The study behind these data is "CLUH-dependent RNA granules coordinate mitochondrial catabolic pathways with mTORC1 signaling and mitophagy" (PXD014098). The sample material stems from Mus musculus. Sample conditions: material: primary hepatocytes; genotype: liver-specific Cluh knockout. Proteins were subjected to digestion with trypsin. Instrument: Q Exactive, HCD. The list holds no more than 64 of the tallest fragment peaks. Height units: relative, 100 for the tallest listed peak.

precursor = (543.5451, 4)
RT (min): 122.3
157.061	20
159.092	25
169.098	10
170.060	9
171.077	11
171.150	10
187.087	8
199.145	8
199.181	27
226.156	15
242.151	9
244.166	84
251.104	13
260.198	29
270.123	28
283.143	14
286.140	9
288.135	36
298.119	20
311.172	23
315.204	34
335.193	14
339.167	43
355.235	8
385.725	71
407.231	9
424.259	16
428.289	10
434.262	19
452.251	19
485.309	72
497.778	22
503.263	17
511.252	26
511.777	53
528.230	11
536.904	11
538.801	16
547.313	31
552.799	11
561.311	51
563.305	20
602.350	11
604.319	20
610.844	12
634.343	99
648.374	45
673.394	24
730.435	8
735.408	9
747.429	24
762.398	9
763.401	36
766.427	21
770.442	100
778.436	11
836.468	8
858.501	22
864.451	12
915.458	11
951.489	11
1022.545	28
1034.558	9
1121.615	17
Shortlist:
1) WTAHKLDAVVVSTDYGLAPK | high, 99%
Mods: none; Precursor mass error: +4.2 ppm; Intensity explained: 41%; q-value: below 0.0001; Protein: Arylacetamide deacetylase (Aadac, Q99PG0); Protein positions: 130-149; Measured neutral mass: 2170.151 Da
Ions assigned:
  159.092 immonium W
  226.156 y2-H2O
  242.151 int(GLA)
  244.166 y2
  270.123 b2-H2O
  286.140 int(DAV)
  288.135 b2
  315.204 y3
  428.289 y4
  485.309 y5
  503.263 b9-NH3^2
  511.777 b9^2
  552.799 b10-NH3^2
  561.311 b10^2
  610.844 b11^2
  648.374 y6
  762.398 b14^2
  763.401 y7
  864.451 y8
  951.489 y9
  1022.545 b9
  1121.615 b10